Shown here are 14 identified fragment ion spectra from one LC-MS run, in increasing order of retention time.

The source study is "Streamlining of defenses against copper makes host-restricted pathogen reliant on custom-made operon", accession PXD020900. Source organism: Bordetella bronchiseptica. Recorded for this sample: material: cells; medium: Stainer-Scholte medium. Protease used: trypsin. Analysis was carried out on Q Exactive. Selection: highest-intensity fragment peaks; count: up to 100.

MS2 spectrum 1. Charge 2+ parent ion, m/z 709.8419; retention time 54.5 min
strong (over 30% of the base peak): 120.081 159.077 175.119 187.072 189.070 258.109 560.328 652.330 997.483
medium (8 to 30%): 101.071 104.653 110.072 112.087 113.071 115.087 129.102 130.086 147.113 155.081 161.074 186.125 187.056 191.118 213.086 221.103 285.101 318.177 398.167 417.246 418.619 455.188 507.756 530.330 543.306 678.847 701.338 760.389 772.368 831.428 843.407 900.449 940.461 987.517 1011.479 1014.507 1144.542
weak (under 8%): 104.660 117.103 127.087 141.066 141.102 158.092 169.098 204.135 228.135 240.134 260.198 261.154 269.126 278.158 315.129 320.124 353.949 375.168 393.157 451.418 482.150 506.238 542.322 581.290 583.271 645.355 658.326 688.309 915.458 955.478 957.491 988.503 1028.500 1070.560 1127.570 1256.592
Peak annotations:
| m/z | ion |
|---|---|
| 175.12 | y1 |
| 560.33 | y4 |
| 957.49 | y8 |
| 1014.51 | y9 |
| 507.76 | y9^2 |
| 581.29 | y10^2 |
| 652.33 | y12^2 |
| 187.07 | b2 |
| 258.11 | b3 |
| 158.09 | y1-NH3 |
| 542.32 | y4-H2O |
| 543.31 | y4-NH3 |
| 658.33 | y5-NH3 |
| 772.37 | y6-NH3 |
| 843.41 | y7-NH3 |
| 940.46 | y8-NH3 |
| 997.48 | y9-NH3 |
| 1144.54 | y10-NH3 |
| 159.08 | a2 |
| 701.34 | precursor-NH3^2 |
| 127.09 | int GP-CO |
| 141.10 | int PA-CO |
| 155.08 | int GP |
| 169.10 | int PA |
| 398.17 | int PAND |
| 101.07 | imm. Q |
| 112.09 | imm. R-NH3 |
| 120.08 | imm. F |
Call: DAAFGPANDQTRR
Confidence in the match: 99%

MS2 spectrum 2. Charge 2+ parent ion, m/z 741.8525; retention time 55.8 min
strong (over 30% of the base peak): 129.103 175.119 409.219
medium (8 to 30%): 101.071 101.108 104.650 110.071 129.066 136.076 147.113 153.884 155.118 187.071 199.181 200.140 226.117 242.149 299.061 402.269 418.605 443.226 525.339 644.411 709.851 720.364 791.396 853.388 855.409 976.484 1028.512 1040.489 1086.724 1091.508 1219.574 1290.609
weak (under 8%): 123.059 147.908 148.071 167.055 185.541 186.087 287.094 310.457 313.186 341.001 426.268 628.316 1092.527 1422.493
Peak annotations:
| m/z | ion |
|---|---|
| 175.12 | y1 |
| 409.22 | y3 |
| 855.41 | y7 |
| 1040.49 | y9 |
| 200.14 | b2 |
| 443.23 | b5 |
| 628.32 | b7 |
| 976.48 | y9-CH4SO |
| 1091.51 | y10-CH4SO |
| 1219.57 | y12-CH4SO |
| 1290.61 | y13-CH4SO |
| 101.11 | a1 |
| 101.07 | imm. Q |
| 136.08 | imm. Y |
Call: KAGADGQAM(ox)IDAYR
Confidence in the match: 90%

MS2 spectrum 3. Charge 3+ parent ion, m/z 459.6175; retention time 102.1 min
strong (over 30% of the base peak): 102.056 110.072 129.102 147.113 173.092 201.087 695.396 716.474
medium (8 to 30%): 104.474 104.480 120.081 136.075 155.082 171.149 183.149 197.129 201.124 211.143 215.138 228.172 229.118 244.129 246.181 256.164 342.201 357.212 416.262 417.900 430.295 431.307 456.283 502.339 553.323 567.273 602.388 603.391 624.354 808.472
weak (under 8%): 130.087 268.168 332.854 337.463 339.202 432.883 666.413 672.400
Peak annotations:
| m/z | ion |
|---|---|
| 416.26 | y4 |
| 553.32 | y5 |
| 624.35 | y6 |
| 695.40 | y7 |
| 808.47 | y8 |
| 228.17 | b2 |
| 456.28 | b4 |
| 211.14 | b2-NH3 |
| 102.06 | imm. E |
| 110.07 | imm. H |
Call: KVVELLAAHGLAR
Confidence in the match: 99%

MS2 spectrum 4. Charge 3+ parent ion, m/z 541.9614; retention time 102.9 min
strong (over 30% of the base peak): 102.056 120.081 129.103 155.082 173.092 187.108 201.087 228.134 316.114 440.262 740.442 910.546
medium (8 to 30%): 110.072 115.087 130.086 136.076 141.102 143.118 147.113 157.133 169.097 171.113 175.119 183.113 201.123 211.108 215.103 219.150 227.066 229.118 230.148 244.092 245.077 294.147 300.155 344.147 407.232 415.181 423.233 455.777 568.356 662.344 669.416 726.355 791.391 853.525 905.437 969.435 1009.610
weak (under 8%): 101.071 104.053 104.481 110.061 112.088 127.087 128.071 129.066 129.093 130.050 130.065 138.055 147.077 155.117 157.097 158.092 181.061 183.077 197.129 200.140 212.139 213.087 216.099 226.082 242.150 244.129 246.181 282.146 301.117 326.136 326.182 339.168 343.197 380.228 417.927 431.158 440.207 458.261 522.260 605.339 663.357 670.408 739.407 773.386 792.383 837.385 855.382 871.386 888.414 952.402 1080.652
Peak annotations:
| m/z | ion |
|---|---|
| 175.12 | y1 |
| 440.26 | y4 |
| 568.36 | y5 |
| 740.44 | y7 |
| 853.53 | y8 |
| 910.55 | y9 |
| 455.78 | y9^2 |
| 1009.61 | y10 |
| 1080.65 | y11 |
| 201.09 | b2 |
| 316.11 | b3 |
| 415.18 | b4 |
| 158.09 | y1-NH3 |
| 326.18 | y3-NH3 |
| 423.23 | y4-NH3 |
| 183.08 | b2-H2O |
| 173.09 | a2 |
| 228.13 | int AVG |
| 242.15 | int GLA |
| 282.15 | int VEA-H2O |
| 300.16 | int VEA |
| 326.14 | int EDV-H2O |
| 343.20 | int GLAT |
| 344.15 | int EDV |
| 102.06 | imm. E |
| 112.09 | imm. R-NH3 |
Call: AEDVEAVGLATKPPAR
Confidence in the match: 99%

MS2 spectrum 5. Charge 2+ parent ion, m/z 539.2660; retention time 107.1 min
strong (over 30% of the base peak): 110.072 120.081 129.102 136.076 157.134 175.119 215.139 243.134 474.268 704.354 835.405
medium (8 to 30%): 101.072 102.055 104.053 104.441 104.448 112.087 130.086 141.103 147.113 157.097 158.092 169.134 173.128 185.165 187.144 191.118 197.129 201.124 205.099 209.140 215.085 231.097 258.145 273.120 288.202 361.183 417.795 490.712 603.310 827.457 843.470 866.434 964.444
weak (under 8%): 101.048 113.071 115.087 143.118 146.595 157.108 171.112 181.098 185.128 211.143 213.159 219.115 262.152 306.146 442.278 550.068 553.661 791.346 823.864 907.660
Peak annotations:
| m/z | ion |
|---|---|
| 175.12 | y1 |
| 361.18 | y3 |
| 474.27 | y4 |
| 603.31 | y5 |
| 704.35 | y6 |
| 835.41 | y7 |
| 964.44 | y8 |
| 243.13 | b2 |
| 157.11 | y1-H2O |
| 158.09 | y1-NH3 |
| 273.12 | y2-NH3 |
| 215.14 | a2 |
| 102.06 | imm. E |
| 104.05 | imm. M |
| 112.09 | imm. R-NH3 |
Call: LEMTEIADR
Confidence in the match: 99%

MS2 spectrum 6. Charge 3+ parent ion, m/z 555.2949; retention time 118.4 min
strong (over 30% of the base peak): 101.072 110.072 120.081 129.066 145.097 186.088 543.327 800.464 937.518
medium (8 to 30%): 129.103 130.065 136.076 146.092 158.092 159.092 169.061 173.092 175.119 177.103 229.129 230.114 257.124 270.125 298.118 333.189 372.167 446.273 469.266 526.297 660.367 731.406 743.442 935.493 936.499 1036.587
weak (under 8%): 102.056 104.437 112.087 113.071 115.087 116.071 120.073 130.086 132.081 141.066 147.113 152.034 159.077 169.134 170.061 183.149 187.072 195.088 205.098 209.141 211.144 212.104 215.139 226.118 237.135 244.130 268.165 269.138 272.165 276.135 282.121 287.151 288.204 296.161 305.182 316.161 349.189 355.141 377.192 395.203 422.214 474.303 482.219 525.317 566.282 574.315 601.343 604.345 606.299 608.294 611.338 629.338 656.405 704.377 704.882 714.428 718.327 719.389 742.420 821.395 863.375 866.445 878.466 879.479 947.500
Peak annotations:
| m/z | ion |
|---|---|
| 175.12 | y1 |
| 333.19 | y3 |
| 446.27 | y4 |
| 543.33 | y5 |
| 272.17 | y5^2 |
| 656.41 | y6 |
| 743.44 | y7 |
| 800.46 | y8 |
| 937.52 | y9 |
| 469.27 | y9^2 |
| 1036.59 | y10 |
| 611.34 | y12^2 |
| 704.38 | y13^2 |
| 129.07 | b2 |
| 257.12 | b3 |
| 158.09 | y1-NH3 |
| 316.16 | y3-NH3 |
| 525.32 | y5-H2O |
| 526.30 | y5-NH3 |
| 574.32 | y11-NH3^2 |
| 482.22 | b5-H2O |
| 101.07 | a2 |
| 229.13 | a3 |
| 141.07 | int GT-H2O |
| 159.08 | int GT |
| 183.15 | int IP-CO |
| 186.09 | int GQ |
| 195.09 | int HG |
| 209.14 | int VH-CO |
| 211.14 | int IP |
| 237.14 | int VH |
| 268.17 | int PLG |
| 282.12 | int HGS |
| 372.17 | int GQW |
| 395.20 | int HGSI |
| 422.21 | int GQVH |
| 110.07 | imm. H |
| 112.09 | imm. R-NH3 |
| 159.09 | imm. W |
| 704.88 | y13^2 13C |
Call: AGQWGQVHGSIPLGTR
Confidence in the match: 99%

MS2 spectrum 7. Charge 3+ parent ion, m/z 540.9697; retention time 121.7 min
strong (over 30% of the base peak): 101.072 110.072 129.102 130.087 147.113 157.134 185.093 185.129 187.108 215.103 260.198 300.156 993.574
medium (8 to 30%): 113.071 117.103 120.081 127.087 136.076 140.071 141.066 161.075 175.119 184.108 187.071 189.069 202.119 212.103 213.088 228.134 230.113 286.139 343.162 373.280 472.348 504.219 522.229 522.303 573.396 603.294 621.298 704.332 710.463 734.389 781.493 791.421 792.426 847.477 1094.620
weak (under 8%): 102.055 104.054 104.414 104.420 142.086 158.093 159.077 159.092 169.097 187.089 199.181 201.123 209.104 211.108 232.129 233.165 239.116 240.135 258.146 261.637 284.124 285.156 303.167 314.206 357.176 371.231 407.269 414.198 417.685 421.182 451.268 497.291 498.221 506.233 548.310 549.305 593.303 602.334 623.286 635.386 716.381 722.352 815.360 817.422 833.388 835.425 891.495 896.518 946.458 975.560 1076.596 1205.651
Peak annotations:
| m/z | ion |
|---|---|
| 147.11 | y1 |
| 260.20 | y2 |
| 373.28 | y3 |
| 472.35 | y4 |
| 573.40 | y5 |
| 710.46 | y6 |
| 781.49 | y7 |
| 896.52 | y8 |
| 993.57 | y9 |
| 497.29 | y9^2 |
| 1094.62 | y10 |
| 185.13 | b2 |
| 300.16 | b3 |
| 129.10 | y1-H2O |
| 130.09 | y1-NH3 |
| 975.56 | y9-H2O |
| 1205.65 | y11-NH3 |
| 157.13 | a2 |
| 284.12 | int PDA |
| 286.14 | int ADV |
| 314.21 | int TVI |
| 343.16 | int DVQ |
| 414.20 | int ADVQ |
| 421.18 | int PDAH |
| 451.27 | int HTVI |
| 522.23 | int PDAHT |
| 621.30 | int PDAHTV |
| 101.07 | imm. Q |
| 110.07 | imm. H |
Call: IADVQTPDAHTVIIK
Confidence in the match: 99%

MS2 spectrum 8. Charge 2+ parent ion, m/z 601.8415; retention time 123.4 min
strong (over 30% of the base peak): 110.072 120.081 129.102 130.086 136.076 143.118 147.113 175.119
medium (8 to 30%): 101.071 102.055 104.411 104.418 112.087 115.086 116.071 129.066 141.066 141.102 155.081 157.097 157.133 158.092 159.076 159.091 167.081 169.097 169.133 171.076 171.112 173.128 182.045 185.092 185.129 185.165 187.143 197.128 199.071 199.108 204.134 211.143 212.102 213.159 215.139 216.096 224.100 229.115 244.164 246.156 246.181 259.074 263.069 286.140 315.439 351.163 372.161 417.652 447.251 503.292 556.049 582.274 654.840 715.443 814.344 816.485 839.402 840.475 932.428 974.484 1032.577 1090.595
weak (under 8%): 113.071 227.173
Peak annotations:
| m/z | ion |
|---|---|
| 175.12 | y1 |
| 503.29 | y4 |
| 715.44 | y6 |
| 816.49 | y7 |
| 1032.58 | y9 |
| 171.11 | b2 |
| 286.14 | b3 |
| 158.09 | y1-NH3 |
| 143.12 | a2 |
| 101.07 | imm. Q |
| 112.09 | imm. R-NH3 |
Call: LGDTTLVLSQR
Confidence in the match: 99%

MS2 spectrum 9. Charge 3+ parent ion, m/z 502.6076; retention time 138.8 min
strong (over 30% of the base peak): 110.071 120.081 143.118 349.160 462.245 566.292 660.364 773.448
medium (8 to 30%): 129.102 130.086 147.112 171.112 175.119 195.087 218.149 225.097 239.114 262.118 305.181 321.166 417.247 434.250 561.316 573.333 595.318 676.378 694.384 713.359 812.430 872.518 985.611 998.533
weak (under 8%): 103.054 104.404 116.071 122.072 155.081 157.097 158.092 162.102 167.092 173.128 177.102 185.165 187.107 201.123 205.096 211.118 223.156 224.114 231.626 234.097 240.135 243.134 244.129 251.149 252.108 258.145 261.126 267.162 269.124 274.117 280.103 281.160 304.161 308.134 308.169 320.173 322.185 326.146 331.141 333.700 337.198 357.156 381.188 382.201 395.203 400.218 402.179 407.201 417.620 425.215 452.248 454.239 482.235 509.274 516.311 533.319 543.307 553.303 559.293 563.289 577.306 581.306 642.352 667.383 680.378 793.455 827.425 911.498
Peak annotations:
| m/z | ion |
|---|---|
| 147.11 | y1 |
| 218.15 | y2 |
| 305.18 | y3 |
| 452.25 | y4 |
| 509.27 | y5 |
| 566.29 | y6 |
| 713.36 | y7 |
| 812.43 | y8 |
| 911.50 | y9 |
| 998.53 | y10 |
| 171.11 | b2 |
| 595.32 | b6 |
| 694.38 | b7 |
| 793.46 | b8 |
| 129.10 | y1-H2O |
| 130.09 | y1-NH3 |
| 201.12 | y2-NH3 |
| 559.29 | y11-H2O^2 |
| 577.31 | b6-H2O |
| 676.38 | b7-H2O |
| 143.12 | a2 |
| 157.10 | int GV |
| 177.10 | int FG-CO |
| 187.11 | int SV |
| 205.10 | int FG |
| 211.12 | int TH-CO |
| 225.10 | int HS |
| 239.11 | int TH |
| 240.14 | int GVT-H2O |
| 258.15 | int GVT |
| 262.12 | int FGG |
| 308.13 | int THS-H2O |
| 326.15 | int THS |
| 395.20 | int GVTH |
| 425.22 | int VTHS |
| 110.07 | imm. H |
| 120.08 | imm. F |
Call: LGVTHSVVFGGFSAK
Confidence in the match: 99%
Probably mixed in: VAPGGHLVLSGVLER, charge 3, m/z 501.96; its peaks: y1 175.12, y2 304.16, y3 417.25, y4 516.31, y5 573.33, y6 660.36, y7 773.45, y8 872.52

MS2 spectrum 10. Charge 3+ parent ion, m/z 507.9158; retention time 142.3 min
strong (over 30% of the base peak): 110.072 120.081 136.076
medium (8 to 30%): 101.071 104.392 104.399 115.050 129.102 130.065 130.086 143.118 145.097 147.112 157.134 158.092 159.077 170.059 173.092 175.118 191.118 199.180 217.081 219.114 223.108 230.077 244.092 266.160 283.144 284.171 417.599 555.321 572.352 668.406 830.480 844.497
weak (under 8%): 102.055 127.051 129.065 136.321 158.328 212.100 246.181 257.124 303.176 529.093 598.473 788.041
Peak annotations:
| m/z | ion |
|---|---|
| 147.11 | y1 |
| 284.17 | y2 |
| 555.32 | y5 |
| 668.41 | y6 |
| 115.05 | b2 |
| 230.08 | b3 |
| 129.10 | y1-H2O |
| 130.09 | y1-NH3 |
| 266.16 | y2-H2O |
| 159.08 | int SA |
| 191.12 | int AF-CO |
| 219.11 | int AF |
| 244.09 | int DQ |
| 101.07 | imm. Q |
| 110.07 | imm. H |
| 120.08 | imm. F |
| 136.08 | imm. Y |
Call: GGDAFYDQISALHK
Confidence in the match: 90%

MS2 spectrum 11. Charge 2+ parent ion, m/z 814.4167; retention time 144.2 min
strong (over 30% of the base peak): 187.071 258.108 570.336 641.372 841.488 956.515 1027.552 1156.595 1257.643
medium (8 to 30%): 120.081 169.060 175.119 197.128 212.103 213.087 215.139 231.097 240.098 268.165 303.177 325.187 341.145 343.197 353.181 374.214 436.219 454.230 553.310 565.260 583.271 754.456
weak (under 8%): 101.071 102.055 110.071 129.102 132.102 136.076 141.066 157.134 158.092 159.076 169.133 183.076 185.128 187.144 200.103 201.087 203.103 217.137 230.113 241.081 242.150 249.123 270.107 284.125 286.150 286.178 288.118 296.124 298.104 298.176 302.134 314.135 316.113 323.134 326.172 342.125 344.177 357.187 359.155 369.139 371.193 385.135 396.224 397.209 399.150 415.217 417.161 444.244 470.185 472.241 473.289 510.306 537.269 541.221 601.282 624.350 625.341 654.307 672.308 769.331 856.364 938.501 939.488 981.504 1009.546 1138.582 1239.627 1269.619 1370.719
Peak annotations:
| m/z | ion |
|---|---|
| 175.12 | y1 |
| 303.18 | y2 |
| 374.21 | y3 |
| 570.34 | y5 |
| 641.37 | y6 |
| 754.46 | y7 |
| 841.49 | y8 |
| 956.52 | y9 |
| 1027.55 | y10 |
| 1156.60 | y11 |
| 1257.64 | y12 |
| 1370.72 | y13 |
| 187.07 | b2 |
| 258.11 | b3 |
| 371.19 | b4 |
| 472.24 | b5 |
| 601.28 | b6 |
| 158.09 | y1-NH3 |
| 286.15 | y2-NH3 |
| 357.19 | y3-NH3 |
| 553.31 | y5-NH3 |
| 624.35 | y6-NH3 |
| 938.50 | y9-H2O |
| 939.49 | y9-NH3 |
| 1009.55 | y10-H2O |
| 1138.58 | y11-H2O |
| 1239.63 | y12-H2O |
| 169.06 | b2-H2O |
| 240.10 | b3-H2O |
| 353.18 | b4-H2O |
| 454.23 | b5-H2O |
| 583.27 | b6-H2O |
| 654.31 | b7-H2O |
| 769.33 | b8-H2O |
| 856.36 | b9-H2O |
| 102.06 | a1 |
| 159.08 | a2 |
| 230.11 | a3 |
| 343.20 | a4 |
| 444.24 | a5 |
| 157.13 | int AL-CO |
| 169.13 | int PV-CO |
| 183.08 | int EA-H2O |
| 185.13 | int AL |
| 187.14 | int LT-CO |
| 197.13 | int PV |
| 200.10 | int AQ |
| 201.09 | int EA |
| 203.10 | int TE-CO |
| 213.09 | int TE-H2O |
| 215.14 | int LT |
| 231.10 | int TE |
| 242.15 | int GAL |
| 268.17 | int APV |
| 284.13 | int TEA-H2O |
| 286.18 | int ALT |
| 298.10 | int EAD-H2O |
| 302.13 | int TEA |
| 316.11 | int EAD |
| 396.22 | int PVAQ |
| 415.22 | int ALTE |
| 417.16 | int TEAD |
| 101.07 | imm. Q |
Call: EGALTEADSLAPVAQR
Confidence in the match: 99%

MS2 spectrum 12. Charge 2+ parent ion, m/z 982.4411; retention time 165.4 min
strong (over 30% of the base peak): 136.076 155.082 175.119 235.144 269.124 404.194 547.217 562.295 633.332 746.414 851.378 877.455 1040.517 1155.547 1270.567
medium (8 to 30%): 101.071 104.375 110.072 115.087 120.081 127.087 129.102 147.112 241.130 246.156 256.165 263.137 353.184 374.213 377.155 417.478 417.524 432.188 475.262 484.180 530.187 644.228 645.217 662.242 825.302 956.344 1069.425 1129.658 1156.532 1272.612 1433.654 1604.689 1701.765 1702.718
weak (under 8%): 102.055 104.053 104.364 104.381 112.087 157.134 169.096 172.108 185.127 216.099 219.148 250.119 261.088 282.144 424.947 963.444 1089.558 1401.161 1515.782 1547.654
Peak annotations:
| m/z | ion |
|---|---|
| 175.12 | y1 |
| 246.16 | y2 |
| 374.21 | y3 |
| 475.26 | y4 |
| 562.30 | y5 |
| 633.33 | y6 |
| 746.41 | y7 |
| 877.46 | y8 |
| 1040.52 | y9 |
| 1155.55 | y10 |
| 1270.57 | y11 |
| 1433.65 | y12 |
| 1547.65 | y13 |
| 1604.69 | y14 |
| 1701.77 | y15 |
| 851.38 | y15^2 |
| 263.14 | b2 |
| 1069.43 | b9-H2O |
| 235.14 | a2 |
| 127.09 | int PG-CO |
| 155.08 | int PG |
| 157.13 | int LA-CO |
| 185.13 | int LA |
| 269.12 | int PGN |
| 432.19 | int YPGN |
| 547.22 | int PGNYD |
| 662.24 | int PGNYDD |
| 101.07 | imm. Q |
| 104.05 | imm. M |
| 112.09 | imm. R-NH3 |
| 136.08 | imm. Y |
Call: VYPGNYDDYMLASTQAR
Confidence in the match: 99%

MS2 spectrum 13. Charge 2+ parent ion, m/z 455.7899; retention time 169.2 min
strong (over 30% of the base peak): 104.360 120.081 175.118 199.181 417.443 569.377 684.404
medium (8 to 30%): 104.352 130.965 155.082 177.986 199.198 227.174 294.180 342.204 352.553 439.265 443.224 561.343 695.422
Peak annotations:
| m/z | ion |
|---|---|
| 175.12 | y1 |
| 569.38 | y5 |
| 684.40 | y6 |
| 227.17 | b2 |
| 342.20 | b3 |
| 439.27 | y4-NH3 |
| 199.18 | a2 |
Call: LLDLPLAR
Confidence in the match: 90%

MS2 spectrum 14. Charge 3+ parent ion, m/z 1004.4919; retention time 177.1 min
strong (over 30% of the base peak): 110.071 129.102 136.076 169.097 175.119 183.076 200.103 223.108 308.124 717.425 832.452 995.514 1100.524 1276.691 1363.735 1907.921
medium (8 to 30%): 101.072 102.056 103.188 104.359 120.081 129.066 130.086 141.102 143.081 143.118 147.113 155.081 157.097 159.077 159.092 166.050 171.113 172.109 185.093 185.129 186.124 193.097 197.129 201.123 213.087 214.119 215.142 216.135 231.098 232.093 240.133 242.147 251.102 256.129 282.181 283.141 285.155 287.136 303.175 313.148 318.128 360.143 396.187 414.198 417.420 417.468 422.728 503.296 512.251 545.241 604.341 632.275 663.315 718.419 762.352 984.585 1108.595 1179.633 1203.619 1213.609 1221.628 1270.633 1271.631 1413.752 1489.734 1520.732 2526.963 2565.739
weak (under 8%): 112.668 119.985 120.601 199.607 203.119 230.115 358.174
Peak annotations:
| m/z | ion |
|---|---|
| 175.12 | y1 |
| 303.18 | y2 |
| 503.30 | y4 |
| 604.34 | y5 |
| 717.43 | y6 |
| 832.45 | y7 |
| 995.51 | y8 |
| 1108.60 | y9 |
| 1179.63 | y10 |
| 1276.69 | y11 |
| 1363.74 | y12 |
| 200.10 | b2 |
| 287.14 | b3 |
| 183.08 | b2-NH3 |
| 512.25 | b6-H2O |
| 172.11 | a2 |
| 232.09 | int SGS |
| 256.13 | int SPA |
| 282.18 | int PAL |
| 414.20 | int PSTQ |
| 545.24 | int PSTQM |
| 632.28 | int PSTQMS |
| 101.07 | imm. Q |
| 102.06 | imm. E |
| 136.08 | imm. Y |
Call: AQSGSVTEESKPSTQMSPALYDLTSLQR
Confidence in the match: 99%